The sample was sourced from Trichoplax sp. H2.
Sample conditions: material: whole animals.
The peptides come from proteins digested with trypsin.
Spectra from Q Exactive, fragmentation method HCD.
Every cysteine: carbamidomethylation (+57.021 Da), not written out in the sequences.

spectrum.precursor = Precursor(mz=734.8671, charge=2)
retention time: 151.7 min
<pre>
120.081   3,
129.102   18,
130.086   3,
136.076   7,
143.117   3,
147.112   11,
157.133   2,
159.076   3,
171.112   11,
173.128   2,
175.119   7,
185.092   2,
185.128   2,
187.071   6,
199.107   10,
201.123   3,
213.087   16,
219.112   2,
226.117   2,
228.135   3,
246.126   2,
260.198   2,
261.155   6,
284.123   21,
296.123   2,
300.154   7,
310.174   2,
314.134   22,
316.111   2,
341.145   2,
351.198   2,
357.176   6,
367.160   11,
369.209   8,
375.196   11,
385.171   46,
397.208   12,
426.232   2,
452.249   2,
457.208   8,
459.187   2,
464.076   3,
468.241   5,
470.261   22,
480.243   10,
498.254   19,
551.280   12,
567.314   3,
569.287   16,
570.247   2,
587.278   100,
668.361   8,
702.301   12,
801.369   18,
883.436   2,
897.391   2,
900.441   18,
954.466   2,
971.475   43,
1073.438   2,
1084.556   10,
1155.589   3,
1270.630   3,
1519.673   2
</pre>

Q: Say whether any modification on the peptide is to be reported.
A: No, nothing to report.

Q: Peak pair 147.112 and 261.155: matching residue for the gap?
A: The gap is 114.043, which matches asparagine (N), residue mass 114.043.

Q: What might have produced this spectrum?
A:
* TPDAIAVVDPDNNK (near certain, 99%)

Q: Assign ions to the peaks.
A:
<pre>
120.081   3 ?,
129.102   18 y1-H2O,
130.086   3 y1-NH3,
136.076   7 ?,
143.117   3 ?,
147.112   11 y1,
157.133   2 AI-CO internal,
159.076   3 DA-CO internal,
171.112   11 a2,
173.128   2 ?,
175.119   7 ?,
185.092   2 PD-CO internal,
185.128   2 AI internal,
187.071   6 DA internal,
199.107   10 b2,
201.123   3 ?,
213.087   16 PD internal,
219.112   2 ?,
226.117   2 ?,
228.135   3 ?,
246.126   2 ?,
260.198   2 ?,
261.155   6 y2,
284.123   21 PDA internal,
296.123   2 b3-H2O,
300.154   7 DAI internal,
310.174   2 ?,
314.134   22 b3,
316.111   2 ?,
341.145   2 ?,
351.198   2 ?,
357.176   6 a4,
367.160   11 b4-H2O,
369.209   8 ?,
375.196   11 y3,
385.171   46 b4,
397.208   12 PDAI internal,
426.232   2 ?,
452.249   2 ?,
457.208   8 ?,
459.187   2 ?,
464.076   3 ?,
468.241   5 PDAIA internal,
470.261   22 a5,
480.243   10 b5-H2O,
498.254   19 b5,
551.280   12 b6-H2O,
567.314   3 PDAIAV internal,
569.287   16 b6,
570.247   2 y5-NH3,
587.278   100 y5,
668.361   8 b7,
702.301   12 y6,
801.369   18 y7,
883.436   2 ?,
897.391   2 ?,
900.441   18 y8,
954.466   2 ?,
971.475   43 y9,
1073.438   2 ?,
1084.556   10 y10,
1155.589   3 y11,
1270.630   3 y12,
1519.673   2 ?
</pre>

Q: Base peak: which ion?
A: m/z 587.278 is due to y5, that is, the last 5 residues (PDNNK), charge 1+.

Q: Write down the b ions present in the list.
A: b2, b3, b4, b5, b6 and b7.